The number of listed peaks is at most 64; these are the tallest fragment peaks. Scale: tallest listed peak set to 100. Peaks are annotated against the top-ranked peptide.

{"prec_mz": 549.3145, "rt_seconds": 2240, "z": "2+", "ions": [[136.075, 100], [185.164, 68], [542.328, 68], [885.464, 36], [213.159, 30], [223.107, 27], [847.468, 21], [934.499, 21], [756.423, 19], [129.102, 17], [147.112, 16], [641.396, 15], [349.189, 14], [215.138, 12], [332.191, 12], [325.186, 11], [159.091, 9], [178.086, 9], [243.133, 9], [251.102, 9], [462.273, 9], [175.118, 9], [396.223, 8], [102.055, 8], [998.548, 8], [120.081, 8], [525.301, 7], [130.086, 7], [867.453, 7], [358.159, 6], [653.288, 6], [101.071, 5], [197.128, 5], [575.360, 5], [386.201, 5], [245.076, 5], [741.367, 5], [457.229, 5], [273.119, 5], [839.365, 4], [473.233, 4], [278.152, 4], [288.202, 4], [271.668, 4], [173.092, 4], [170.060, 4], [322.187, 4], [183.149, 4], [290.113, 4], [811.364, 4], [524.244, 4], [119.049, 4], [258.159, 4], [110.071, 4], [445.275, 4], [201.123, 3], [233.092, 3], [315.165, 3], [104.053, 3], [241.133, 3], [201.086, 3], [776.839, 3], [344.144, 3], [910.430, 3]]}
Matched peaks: 147.112 is y1 +K, 332.191 is y3 +NA, 445.275 is y4 +L, 542.328 is y5 +P, 271.668 is y5 2+, 641.396 is y6 +V, 756.423 is y7 +D, 885.464 is y8 +E, 998.548 is y9 +L, 213.159 is b2 +VL, 457.229 is b4 +ED, 129.102 is y1-H2O, 130.086 is y1-NH3, 201.123 is y2-NH3, 315.165 is y3-NH3, 525.301 is y5-NH3, 867.453 is y8-H2O, 185.164 is a2, 197.128 is int VP, 215.138 is int LE-CO, 243.133 is int LE, 245.076 is int ED, 325.186 is int PLN, 344.144 is int EDV, 358.159 is int LED, 396.223 is int PLNA, 102.055 is imm E
Possible peptides:
- VLEDVPLNAK | 99%
PTMs: none | Chemical formula: C49H84N12O16 | Theoretical neutral mass: 1096.6128 Da | Precursor mass error: +1.5 ppm | Share of listed intensity explained: 54% | Source protein: Poly [ADP-ribose] polymerase tankyrase-like (LOC116301320, A0A6P8IH97) | Protein positions: 152-161 | Neutral mass: 1096.614 Da | Stretches of unproven order: N8-A9

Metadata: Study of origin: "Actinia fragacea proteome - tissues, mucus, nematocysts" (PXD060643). Sampled organism(s): Actinia fragacea. Recorded for this sample: material: nematocysts; extract: SDT buffer protein extract, trypsin digest. enzyme=trypsin. MS/MS acquired on Q Exactive HF.